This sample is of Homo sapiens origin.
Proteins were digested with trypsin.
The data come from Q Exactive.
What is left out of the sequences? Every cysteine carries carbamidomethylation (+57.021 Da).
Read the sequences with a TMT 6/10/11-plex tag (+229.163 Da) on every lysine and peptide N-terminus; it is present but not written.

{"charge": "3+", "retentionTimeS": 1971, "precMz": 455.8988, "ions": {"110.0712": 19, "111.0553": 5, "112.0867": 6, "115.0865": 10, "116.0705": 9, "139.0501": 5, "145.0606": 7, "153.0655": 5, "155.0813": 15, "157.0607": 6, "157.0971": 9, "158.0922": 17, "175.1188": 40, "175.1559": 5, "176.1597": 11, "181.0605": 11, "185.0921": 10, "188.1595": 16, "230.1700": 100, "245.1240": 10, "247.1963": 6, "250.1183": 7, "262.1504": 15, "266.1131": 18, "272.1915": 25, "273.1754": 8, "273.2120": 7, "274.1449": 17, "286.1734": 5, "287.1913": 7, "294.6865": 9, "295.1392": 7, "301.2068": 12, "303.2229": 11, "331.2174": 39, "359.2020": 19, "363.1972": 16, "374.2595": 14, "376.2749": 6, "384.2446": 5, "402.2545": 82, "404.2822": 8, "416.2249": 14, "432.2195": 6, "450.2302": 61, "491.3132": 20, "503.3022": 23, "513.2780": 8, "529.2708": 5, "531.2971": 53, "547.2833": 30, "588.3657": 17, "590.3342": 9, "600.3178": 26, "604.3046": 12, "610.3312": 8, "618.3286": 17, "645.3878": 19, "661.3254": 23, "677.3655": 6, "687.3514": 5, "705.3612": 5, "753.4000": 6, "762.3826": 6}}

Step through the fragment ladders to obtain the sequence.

The precursor, m/z 455.8988 with charge state 3+, has neutral mass 1364.675 Da.

For the y series, read from the C-terminus and start from water plus a proton (19.018):
y1 175.1188: +156.1010 = R
y2 262.1504: +87.0316 = S
y3 363.1972: +101.0468 = T
y4 450.2302: +87.0330 = S
y5 547.2833: +97.0531 = P
y6 604.3046: +57.0213 = G
y7 661.3254: +57.0208 = G
From the last y ion up to MH+: 704.36 = an unread stretch

Take a proton (1.007) as the start and read the b series from the N-terminus:
b1 331.2174: +330.2101 = T with the terminal +229.16
b2 402.2545: +71.0371 = A
b3 531.2971: +129.0426 = E
b4 618.3286: +87.0315 = S
b5 705.3612: +87.0326 = S
b6 762.3826: +57.0214 = G

The matching sequence is TAESSGGPSTSR, which has a calculated mass of 1364.673 Da.

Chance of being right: 0.99
Fragment ions:
| m/z | ion |
|---|---|
| 112.0867 | immonium R-NH3 |
| 145.0606 | SG internal |
| 155.0813 | GP internal |
| 157.0971 | PS-CO internal |
| 158.0922 | y1-NH3 |
| 175.1188 | y1 |
| 185.0921 | PS internal |
| 230.1700 | cleaved tag |
| 245.1240 | y2-NH3 |
| 262.1504 | y2 |
| 274.1449 | y5²⁺ |
| 303.2229 | a1 |
| 331.2174 | b1 |
| 363.1972 | y3 |
| 374.2595 | a2 |
| 384.2446 | b2-H2O |
| 402.2545 | b2 |
| 432.2195 | y4-H2O |
| 450.2302 | y4 |
| 503.3022 | a3 |
| 529.2708 | y5-H2O |
| 531.2971 | b3 |
| 547.2833 | y5 |
| 590.3342 | a4 |
| 600.3178 | b4-H2O |
| 604.3046 | y6 |
| 618.3286 | b4 |
| 661.3254 | y7 |
| 677.3655 | a5 |
| 687.3514 | b5-H2O |
| 705.3612 | b5 |
| 762.3826 | b6 |